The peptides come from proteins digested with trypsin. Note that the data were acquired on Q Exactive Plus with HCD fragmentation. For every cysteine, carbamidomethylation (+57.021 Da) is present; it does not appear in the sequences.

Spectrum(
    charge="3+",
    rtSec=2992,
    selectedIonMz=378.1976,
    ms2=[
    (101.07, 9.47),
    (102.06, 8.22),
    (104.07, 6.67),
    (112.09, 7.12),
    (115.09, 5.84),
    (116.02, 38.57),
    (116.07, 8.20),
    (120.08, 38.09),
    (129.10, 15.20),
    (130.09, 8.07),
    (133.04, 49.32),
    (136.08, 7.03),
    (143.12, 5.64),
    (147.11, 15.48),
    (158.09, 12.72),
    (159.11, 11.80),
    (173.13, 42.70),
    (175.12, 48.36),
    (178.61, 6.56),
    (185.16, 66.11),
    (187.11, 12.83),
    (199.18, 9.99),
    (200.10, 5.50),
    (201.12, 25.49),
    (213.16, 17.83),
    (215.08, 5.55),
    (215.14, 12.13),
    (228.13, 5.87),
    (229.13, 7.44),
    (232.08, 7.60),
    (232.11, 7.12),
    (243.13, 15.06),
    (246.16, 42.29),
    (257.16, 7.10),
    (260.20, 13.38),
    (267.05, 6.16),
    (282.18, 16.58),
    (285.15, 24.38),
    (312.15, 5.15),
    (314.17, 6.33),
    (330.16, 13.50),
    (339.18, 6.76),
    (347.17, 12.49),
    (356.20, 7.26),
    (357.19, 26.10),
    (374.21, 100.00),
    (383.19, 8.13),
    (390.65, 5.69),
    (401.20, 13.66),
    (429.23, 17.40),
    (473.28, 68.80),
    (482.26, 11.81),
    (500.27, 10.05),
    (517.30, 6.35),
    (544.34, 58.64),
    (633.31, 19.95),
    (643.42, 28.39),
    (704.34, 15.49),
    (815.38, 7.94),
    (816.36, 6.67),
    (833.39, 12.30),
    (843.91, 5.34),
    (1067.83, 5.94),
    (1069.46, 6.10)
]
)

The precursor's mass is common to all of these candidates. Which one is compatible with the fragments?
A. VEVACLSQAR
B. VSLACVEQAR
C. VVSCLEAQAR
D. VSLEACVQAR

D - VSLEACVQAR.

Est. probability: 99%
Peaks accounted for: [(374.21, "y3"), (473.28, "y4"), (133.04, "C(cam) immonium"), (175.12, "y1"), (246.16, "y2"), (357.19, "y3-NH3"), (633.31, "y5"), (429.23, "b4"), (282.18, "b3-H2O"), (704.34, "y6"), (401.20, "int. SLEA"), (330.16, "int. SLE"), (187.11, "b2"), (158.09, "y1-NH3"), (833.39, "y7"), (482.26, "b5-H2O"), (159.11, "a2"), (500.27, "b5"), (101.07, "Q immonium"), (102.06, "E immonium"), (815.38, "y7-H2O"), (229.13, "y2-NH3"), (356.20, "y3-H2O"), (112.09, "R-NH3 immonium"), (816.36, "y7-NH3"), (314.17, "int. LEA"), (312.15, "int. SLE-H2O")]